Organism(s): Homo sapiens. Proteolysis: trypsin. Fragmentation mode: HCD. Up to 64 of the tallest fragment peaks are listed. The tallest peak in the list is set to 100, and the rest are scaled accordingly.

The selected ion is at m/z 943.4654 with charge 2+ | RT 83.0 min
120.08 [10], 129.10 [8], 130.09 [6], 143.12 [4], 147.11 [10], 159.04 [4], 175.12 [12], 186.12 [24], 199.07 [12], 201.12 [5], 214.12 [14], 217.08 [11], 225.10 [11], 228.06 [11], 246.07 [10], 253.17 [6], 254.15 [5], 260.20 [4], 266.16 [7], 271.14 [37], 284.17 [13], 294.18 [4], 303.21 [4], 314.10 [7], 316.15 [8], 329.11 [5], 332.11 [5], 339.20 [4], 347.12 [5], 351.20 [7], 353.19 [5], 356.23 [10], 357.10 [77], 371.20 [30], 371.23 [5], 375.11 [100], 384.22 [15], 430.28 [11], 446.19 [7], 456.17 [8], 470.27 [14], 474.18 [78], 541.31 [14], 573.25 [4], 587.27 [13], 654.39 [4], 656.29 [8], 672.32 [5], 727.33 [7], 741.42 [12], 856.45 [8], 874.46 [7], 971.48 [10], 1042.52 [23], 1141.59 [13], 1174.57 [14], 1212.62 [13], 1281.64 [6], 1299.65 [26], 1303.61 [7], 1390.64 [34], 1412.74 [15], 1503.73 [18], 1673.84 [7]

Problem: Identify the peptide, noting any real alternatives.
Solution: {"[Carbamyl]-DSEVLSAVADDSLAVSHK": "very high"}

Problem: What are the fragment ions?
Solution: 129.10 -> y1-H2O, 130.09 -> y1-NH3, 147.11 -> y1, 159.04 -> b1, 199.07 -> int SE-H2O, 201.12 -> int LS, 217.08 -> int SE, 225.10 -> int SH, 228.06 -> b2-H2O, 246.07 -> b2, 266.16 -> y2-H2O, 284.17 -> y2, 316.15 -> int SEV, 347.12 -> a3, 353.19 -> y3-H2O, 357.10 -> b3-H2O, 371.20 -> y3, 371.23 -> int VLSA, 375.11 -> b3, 446.19 -> a4, 456.17 -> b4-H2O, 470.27 -> y4, 474.18 -> b4, 541.31 -> y5, 587.27 -> b5, 654.39 -> y6, 656.29 -> b6-H2O, 727.33 -> b7-H2O, 741.42 -> y7, 856.45 -> y8, 971.48 -> y9, 1042.52 -> y10, 1141.59 -> y11, 1212.62 -> y12, 1281.64 -> y13-H2O, 1299.65 -> y13, 1412.74 -> y14

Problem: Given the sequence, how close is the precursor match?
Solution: By calculation the m/z is 943.4605, which means an error of +5.2 ppm.

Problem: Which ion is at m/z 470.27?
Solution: Peak m/z 470.27 -> y4: the last 4 residues (VSHK), charge 1+.

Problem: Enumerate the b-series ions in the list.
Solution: b1, b2, b3, b4 and b5.

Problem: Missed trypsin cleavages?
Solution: The peptide contains none.